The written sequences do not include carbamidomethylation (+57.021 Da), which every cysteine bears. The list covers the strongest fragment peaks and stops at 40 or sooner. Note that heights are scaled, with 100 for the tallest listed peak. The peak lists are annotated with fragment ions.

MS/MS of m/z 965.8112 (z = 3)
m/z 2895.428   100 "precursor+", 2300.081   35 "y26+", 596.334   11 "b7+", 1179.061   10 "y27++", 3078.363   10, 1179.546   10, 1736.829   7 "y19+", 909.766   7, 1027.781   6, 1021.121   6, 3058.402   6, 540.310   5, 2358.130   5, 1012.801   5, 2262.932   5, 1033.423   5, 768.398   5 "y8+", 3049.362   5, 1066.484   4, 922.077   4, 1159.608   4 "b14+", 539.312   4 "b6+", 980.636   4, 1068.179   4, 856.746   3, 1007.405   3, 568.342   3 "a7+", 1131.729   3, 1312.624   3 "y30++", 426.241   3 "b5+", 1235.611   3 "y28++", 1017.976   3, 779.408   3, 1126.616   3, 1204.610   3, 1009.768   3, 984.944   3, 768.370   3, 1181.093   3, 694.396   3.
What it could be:
1. GLTGPIGPP[Oxidation]GPAGAP[Oxidation]GDKGEAGPSGPP[Oxidation]GPTGAR (30%)
Precursor neutral mass: 2894.412 Da

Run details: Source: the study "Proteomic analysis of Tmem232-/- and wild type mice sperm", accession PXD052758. Sample species: Mus musculus. Recorded for this sample: material: sperm from caudal epididymis; time: 8 weeks old; multiplexed genotypes: Tmem232 knockout and wild type. The digesting enzyme was trypsin. Instrument | timsTOF Pro. Where isotope peaks gave a fragment's charge, it was converted to its singly charged m/z.